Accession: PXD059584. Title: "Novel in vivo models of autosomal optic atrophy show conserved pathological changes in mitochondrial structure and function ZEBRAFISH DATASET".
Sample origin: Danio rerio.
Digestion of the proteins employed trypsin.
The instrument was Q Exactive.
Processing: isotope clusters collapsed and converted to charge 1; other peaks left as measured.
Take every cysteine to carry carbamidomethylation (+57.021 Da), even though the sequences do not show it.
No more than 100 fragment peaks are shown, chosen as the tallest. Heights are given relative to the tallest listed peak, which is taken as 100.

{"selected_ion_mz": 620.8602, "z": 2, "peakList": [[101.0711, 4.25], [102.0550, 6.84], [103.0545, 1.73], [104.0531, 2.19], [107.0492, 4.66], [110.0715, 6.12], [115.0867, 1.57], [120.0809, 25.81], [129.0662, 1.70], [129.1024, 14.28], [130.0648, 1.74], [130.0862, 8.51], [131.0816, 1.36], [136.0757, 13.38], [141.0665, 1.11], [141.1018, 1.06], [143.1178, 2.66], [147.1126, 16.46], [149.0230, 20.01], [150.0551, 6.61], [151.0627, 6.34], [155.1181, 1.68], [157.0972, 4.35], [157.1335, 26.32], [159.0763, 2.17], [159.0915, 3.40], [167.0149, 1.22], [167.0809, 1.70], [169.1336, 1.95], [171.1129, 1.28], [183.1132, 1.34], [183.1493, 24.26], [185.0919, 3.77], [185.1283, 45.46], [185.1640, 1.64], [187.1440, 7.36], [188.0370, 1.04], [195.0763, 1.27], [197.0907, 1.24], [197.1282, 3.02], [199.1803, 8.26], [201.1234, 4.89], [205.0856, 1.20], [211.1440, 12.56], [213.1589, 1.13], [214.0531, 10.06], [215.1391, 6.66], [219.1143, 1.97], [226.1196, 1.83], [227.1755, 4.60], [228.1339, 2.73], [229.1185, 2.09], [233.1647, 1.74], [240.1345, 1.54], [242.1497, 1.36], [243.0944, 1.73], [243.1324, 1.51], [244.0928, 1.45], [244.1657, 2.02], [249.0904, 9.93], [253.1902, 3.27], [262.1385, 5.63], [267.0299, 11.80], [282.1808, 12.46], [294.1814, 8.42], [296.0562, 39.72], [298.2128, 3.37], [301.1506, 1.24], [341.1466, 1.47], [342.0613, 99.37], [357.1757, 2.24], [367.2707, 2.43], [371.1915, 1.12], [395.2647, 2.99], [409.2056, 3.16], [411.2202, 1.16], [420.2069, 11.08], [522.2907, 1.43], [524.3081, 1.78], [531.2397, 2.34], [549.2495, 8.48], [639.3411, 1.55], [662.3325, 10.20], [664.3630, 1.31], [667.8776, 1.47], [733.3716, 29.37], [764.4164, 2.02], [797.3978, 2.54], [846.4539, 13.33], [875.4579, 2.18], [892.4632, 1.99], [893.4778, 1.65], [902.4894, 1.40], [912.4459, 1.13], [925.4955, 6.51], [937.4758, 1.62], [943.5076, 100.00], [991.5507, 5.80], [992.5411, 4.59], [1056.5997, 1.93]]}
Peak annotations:
- 147.1126: y1 +K
- 262.1385: y2 +D
- 420.2069: y4 +GT
- 549.2495: y5 +E
- 662.3325: y6 +L
- 733.3716: y7 +A
- 846.4539: y8 +L
- 943.5076: y9 +P
- 1056.5997: y10 +I
- 185.1283: b2 +AL
- 298.2128: b3 +I
- 395.2647: b4 +P
- 129.1024: y1-H2O
- 130.0862: y1-NH3
- 531.2397: y5-H2O
- 925.4955: y9-H2O
- 157.1335: a2
- 367.2707: a4
- 282.1808: internal-PLA
- 371.1915: internal-ALEG
- 524.3081: internal-PLALE
- 102.0550: immonium E
Peptide call: ALIPLALEGTDK, 0.99
Modified residues: none
Elemental formula: C56H97N13O18
Calculated mass: 1239.7075 Da
Precursor error: -1.3 ppm
Share of listed intensity explained: 43%
Cleavages seen: 9 of 11
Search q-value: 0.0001
Protein match: Protein unc-45 homolog B (unc45b, Q6DGE9)
Position in protein: 680-691